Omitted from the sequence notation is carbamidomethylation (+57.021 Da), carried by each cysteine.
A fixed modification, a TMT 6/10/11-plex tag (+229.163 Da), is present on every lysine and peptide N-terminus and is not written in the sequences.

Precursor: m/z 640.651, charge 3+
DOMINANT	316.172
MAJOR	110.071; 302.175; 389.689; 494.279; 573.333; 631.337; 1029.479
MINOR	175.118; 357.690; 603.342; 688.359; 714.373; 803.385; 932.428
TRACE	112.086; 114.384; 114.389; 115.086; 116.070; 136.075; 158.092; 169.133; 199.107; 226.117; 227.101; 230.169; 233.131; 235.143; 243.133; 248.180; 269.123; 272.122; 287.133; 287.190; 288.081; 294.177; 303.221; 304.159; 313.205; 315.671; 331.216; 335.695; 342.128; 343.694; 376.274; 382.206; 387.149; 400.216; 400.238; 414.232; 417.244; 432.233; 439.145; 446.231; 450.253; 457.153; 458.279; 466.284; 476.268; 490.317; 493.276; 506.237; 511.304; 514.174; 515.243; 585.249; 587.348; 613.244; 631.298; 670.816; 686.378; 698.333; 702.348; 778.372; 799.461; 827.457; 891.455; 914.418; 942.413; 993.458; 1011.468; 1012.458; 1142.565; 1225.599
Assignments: 110.071 imm(H) | 112.086 imm(R-NH3) | 136.075 imm(Y) | 158.092 y1-NH3 | 175.118 y1 | 199.107 int. PE-CO | 227.101 int. PE | 230.169 intact tag | 243.133 int. LE | 272.122 int. DGV | 287.133 y2-NH3 | 288.081 int. DDG | 303.221 a1 | 304.159 y2 | 316.172 b3++ | 331.216 b1 | 342.128 int. PED | 387.149 int. DDGV | 389.689 b4++ | 400.216 y3-NH3 | 417.244 y3 | 446.231 b5++ | 457.153 int. PEDD | 466.284 a2 | 476.268 b2-H2O | 494.279 b2 | 506.237 y9-H2O++ | 514.174 int. PEDDG | 515.243 y9++ | 573.333 y5 | 603.342 a3 | 613.244 int. PEDDGV | 631.337 b3 | 688.359 y6 | 714.373 b4-CH4SO | 778.372 b4 | 803.385 y7 | 827.457 b5-CH4SO | 891.455 b5 | 914.418 y8-H2O | 932.428 y8 | 1011.468 y9-H2O | 1012.458 y9-NH3 | 1029.479 y9 | 1142.565 y10 | 1225.599 y11-CH4SO
Matches:
* TYHM(+15.99)LPEDDGVLER (99%)
Molecular formula: C80[13C]4H131N20[15N]O28S
Calculated monoisotopic mass: 1918.9298 Da
Explained intensity: 81%
Cleavages seen: 12 of 13
Source protein: Uncharacterized protein (CHLRE_09g416350v5, A8J513)
Position in protein: 169-182
Taxon: Chlamydomonas reinhardtii
Precursor neutral mass: 1918.931 Da
Stretches of unproven order: G10-V11

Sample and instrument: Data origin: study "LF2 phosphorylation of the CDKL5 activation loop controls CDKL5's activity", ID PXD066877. Species: Chlamydomonas reinhardtii. Recorded for this sample: method: TMT 6-plex, Q Exactive Plus. The peptides result from digestion with trypsin. The fragmentation method was HCD.